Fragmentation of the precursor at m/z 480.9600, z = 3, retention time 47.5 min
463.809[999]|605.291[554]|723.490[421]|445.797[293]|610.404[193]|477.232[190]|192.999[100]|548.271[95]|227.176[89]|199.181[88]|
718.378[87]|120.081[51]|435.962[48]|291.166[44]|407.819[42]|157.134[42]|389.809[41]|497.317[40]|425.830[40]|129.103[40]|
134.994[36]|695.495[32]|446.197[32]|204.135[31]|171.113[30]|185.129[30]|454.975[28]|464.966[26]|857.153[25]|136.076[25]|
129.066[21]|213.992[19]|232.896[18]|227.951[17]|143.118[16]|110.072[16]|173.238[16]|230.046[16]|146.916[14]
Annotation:
- 204.135: y2
- 291.166: y3
- 477.232: y5
- 548.271: y6
- 605.291: y7
- 718.378: y8
- 129.103: a1
ID: (carb)-LVKILLLGAGESGK (0.90)
Modified residues: carbamylation on the N-terminus
Monoisotopic mass: 1439.8712 Da
Backbone bonds with an ion: 6 of 13
Order taken from the database: L1-L6, G10-E11, G13-K14

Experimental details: The sample comes from Homo sapiens. The sample was digested using trypsin. Fragmentation mode: HCD.